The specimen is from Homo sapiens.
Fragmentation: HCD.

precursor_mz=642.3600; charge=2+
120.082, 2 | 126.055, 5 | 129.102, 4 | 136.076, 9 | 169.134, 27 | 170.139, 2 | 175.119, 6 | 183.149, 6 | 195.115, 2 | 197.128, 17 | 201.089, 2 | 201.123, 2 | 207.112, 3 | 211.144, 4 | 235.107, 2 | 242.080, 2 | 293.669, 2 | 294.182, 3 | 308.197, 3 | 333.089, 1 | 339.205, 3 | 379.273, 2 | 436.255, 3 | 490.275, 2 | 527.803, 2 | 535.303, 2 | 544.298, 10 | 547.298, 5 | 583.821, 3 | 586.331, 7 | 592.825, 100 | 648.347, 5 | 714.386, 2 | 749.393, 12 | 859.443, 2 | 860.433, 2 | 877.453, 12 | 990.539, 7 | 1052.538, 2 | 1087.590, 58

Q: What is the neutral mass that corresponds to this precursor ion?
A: Neutral mass = 2 × (m/z − 1.00728) = 1282.705 Da.

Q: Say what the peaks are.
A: y1 at 175.119, y4 at 490.275, y5 at 547.298, y6 at 648.347, y7 at 749.393, y8 at 877.453, y9 at 990.539, y10 at 1087.590, y10^2 at 544.298, y11^2 at 592.825, b2 at 197.128, b3 at 294.182, y8-H2O at 859.443, y8-NH3 at 860.433, y11-H2O^2 at 583.821, a2 at 169.134, PL-CO internal at 183.149, PL internal at 211.144, PPL internal at 308.197, PLQ internal at 339.205, PPLQ internal at 436.255, imm(F) at 120.082, a2 isotope at 170.139

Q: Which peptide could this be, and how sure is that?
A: VPPLQTTGPFAR - almost certain

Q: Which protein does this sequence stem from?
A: Cubilin (CUBN, O60494), residues 670 to 681.